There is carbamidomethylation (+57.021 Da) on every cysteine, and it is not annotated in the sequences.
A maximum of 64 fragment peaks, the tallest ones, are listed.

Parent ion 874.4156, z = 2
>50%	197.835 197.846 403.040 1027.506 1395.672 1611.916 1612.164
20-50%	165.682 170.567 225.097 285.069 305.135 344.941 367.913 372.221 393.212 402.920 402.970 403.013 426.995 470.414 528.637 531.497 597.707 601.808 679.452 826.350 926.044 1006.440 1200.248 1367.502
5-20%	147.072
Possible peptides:
- HSQPAAEPGPDTTSPQK (90%)
Modifications: none
Monoisotopic mass: 1746.8173 Da
Precursor mass error: -0.4 ppm
Backbone bonds with an ion: 4 of 16
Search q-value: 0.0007
Protein: Ubiquitin associated protein 2 (A0A5K4F6F3)
Position in protein: 114-130
Taxon: Schistosoma mansoni
Measured neutral mass: 1746.817 Da
Order not fixed by the main ion series: H1-S2, P4-E7, P8-S14, P15-K17
Peak labels:
225.10	b2
372.22	y3
1027.51	y10
1395.67	y14

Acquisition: organism=Schistosoma mansoni. Conditions of this sample: material: esophageal fragment of adult worm; time: adult, 45 days after mouse infection. Digestion enzyme: trypsin. The mass spectrometer used for acquisition was Q Exactive HF.